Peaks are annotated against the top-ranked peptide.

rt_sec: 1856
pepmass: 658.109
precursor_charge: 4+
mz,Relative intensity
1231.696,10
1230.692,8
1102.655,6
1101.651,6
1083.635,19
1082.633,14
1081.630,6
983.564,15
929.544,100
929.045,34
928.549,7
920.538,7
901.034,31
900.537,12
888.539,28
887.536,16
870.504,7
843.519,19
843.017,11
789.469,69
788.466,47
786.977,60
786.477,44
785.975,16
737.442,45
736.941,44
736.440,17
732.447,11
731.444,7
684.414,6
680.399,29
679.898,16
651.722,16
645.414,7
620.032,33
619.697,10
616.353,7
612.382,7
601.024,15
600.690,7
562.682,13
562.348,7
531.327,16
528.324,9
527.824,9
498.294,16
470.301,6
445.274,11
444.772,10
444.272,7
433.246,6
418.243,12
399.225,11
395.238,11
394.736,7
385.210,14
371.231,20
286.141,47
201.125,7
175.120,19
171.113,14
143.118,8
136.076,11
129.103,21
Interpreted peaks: [(371.231, "y7++"), (870.504, "y8"), (983.564, "y9"), (129.103, "y1-H2O"), (136.076, "Y immonium")]
Rank 1: ASYEINPHGPNQPIKLEGLIDPVK
Probability correct: 0.60
Also possible: none found
Observed mass: 2628.407 Da

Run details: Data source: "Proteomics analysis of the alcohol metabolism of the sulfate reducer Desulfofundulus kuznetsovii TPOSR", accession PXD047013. In terms of species, the sample is from Desulfofundulus sp. TPOSR. The sample: strain: TPOSR (DSM 110707); genome: GCF_011393055.1; material: cells; treatment: lactate (20 mM) as electron donor; time: mid-exponential phase. Digestion protease: trypsin. Fragmentation: HCD; instrument: Orbitrap Exploris 480.